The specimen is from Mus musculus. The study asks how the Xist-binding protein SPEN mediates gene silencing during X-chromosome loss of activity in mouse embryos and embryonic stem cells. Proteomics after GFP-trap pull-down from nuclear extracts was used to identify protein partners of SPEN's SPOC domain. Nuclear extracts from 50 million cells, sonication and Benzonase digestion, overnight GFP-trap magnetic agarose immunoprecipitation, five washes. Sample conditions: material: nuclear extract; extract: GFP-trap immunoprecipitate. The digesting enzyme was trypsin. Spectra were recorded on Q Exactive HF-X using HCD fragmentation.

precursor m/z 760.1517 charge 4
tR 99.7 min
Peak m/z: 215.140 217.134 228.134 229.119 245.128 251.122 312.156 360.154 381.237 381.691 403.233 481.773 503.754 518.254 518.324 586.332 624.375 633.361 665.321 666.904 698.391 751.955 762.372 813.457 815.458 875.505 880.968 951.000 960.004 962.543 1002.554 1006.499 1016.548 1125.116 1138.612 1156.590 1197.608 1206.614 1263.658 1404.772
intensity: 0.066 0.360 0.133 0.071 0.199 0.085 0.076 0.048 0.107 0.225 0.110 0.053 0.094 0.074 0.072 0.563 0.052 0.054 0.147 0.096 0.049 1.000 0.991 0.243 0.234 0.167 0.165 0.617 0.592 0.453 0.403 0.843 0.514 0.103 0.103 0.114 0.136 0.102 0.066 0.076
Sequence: LNVLREYLERELTMASLPFPFDVER (prob. 0.90)
PTMs: none
Calculated mass: 3036.5743 Da
Mass error: +1.1 ppm
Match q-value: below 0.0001
Protein: 5'-3' exoribonuclease 2 (Xrn2, Q9DBR1)
Position in protein: 306-330
Observed mass: 3036.578 Da
Residues whose order the peaks leave open: L1-N2, V3-T13, P18-F19, V23-R25
Annotation: 215.14 LT internal, 217.13 PF-CO internal, 228.13 b2, 229.12 VE internal, 245.13 PF internal, 251.12 y4-NH3++, 360.15 PFD internal, 381.69 y6++, 403.23 y3, 503.75 y8++, 518.25 y4, 665.32 y5, 762.37 y6, 815.46 b13++, 880.97 b14++, 951.00 b16-H2O++, 960.00 b16++, 1006.50 y8, 1016.55 b17++, 1138.61 b19++, 1206.61 y10